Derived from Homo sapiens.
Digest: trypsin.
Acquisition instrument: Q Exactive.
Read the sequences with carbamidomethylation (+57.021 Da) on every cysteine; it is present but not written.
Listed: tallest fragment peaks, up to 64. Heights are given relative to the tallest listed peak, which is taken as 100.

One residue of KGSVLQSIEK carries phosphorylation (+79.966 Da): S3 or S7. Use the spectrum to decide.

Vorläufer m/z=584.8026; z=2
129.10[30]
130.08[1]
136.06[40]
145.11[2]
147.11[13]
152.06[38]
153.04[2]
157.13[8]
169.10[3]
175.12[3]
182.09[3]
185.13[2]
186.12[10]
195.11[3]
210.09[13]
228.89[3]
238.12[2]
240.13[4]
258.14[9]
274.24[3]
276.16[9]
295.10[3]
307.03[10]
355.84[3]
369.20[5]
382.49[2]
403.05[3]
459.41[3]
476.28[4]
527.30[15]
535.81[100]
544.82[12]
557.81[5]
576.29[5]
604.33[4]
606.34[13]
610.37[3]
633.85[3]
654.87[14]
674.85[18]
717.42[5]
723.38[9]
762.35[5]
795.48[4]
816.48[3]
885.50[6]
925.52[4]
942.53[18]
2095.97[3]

site: S3 | peptide: KGS[Phospho]VLQSIEK. Putting the modification on S3 matches y4 at 476.28, y5 at 604.33 and y6 at 717.42; putting it on S7 does not.

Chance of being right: 99%
Fragment assignments: y1-H2O at 129.10, y1 at 147.11, b2-NH3 at 169.10, b2 at 186.12, y2-H2O at 258.14, y2 at 276.16, y4 at 476.28, precursor-H3PO4^2 at 535.81, precursor-NH3^2 at 576.29, y5 at 604.33, y6 at 717.42, b7-H2O at 762.35, b8-H3PO4 at 795.48, y7 at 816.48, y8-H3PO4 at 885.50, y9-H3PO4 at 942.53